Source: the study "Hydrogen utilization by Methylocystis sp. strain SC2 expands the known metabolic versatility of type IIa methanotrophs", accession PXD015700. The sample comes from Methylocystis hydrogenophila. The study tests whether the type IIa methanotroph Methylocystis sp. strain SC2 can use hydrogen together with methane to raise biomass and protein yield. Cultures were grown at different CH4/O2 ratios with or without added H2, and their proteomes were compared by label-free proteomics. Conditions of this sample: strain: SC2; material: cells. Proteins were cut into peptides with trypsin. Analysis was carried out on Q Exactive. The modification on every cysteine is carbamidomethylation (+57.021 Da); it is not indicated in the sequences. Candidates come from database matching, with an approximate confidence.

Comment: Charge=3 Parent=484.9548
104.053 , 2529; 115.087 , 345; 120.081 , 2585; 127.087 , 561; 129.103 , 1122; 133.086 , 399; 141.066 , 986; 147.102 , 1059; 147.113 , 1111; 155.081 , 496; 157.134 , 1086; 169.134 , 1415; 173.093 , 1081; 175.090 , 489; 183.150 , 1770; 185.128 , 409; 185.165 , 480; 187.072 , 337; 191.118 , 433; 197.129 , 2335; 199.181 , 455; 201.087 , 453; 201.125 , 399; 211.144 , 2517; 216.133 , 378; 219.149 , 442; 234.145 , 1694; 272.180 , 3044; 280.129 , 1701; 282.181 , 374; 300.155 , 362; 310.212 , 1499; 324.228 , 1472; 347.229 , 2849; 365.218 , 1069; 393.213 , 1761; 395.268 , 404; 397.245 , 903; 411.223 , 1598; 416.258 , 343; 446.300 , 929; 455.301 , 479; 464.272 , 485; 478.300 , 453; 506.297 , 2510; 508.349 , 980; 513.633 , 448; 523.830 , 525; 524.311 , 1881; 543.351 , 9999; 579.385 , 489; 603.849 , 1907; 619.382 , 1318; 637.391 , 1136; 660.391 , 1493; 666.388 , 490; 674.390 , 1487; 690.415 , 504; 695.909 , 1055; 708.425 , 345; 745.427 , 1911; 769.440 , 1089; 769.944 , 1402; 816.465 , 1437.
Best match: EAPLILAAMPVLSK - 99%
Monoisotopic mass: 1451.8422 Da
Backbone bonds with an ion: 11 of 13
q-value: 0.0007
Neutral mass: 1451.843 Da
Order not fixed by the main ion series: E1-A2, P3-L4
Fragment assignments: immonium M = 104.053 | y1-H2O = 129.103 | y1 = 147.113 | LA-CO internal = 157.134 | PV-CO internal = 169.134 | a2 = 173.093 | PL-CO internal = 183.150 | LA internal = 185.128 | PV internal = 197.129 | b2 = 201.087 | LS internal = 201.125 | PL internal = 211.144 | y2-H2O = 216.133 | y2 = 234.145 | y5²⁺ = 272.180 | b3-H2O = 280.129 | APL internal = 282.181 | PVL internal = 310.212 | PLI internal = 324.228 | y3 = 347.229 | b4-H2O = 393.213 | APLI internal = 395.268 | PVLS internal = 397.245 | b4 = 411.223 | y4 = 446.300 | b5-H2O = 506.297 | PLILA internal = 508.349 | b5 = 524.311 | y5 = 543.351 | PLILAA internal = 579.385 | b6-H2O = 619.382 | b6 = 637.391 | y6 = 674.390 | b7-H2O = 690.415 | b7 = 708.425 | y7 = 745.427 | y8 = 816.465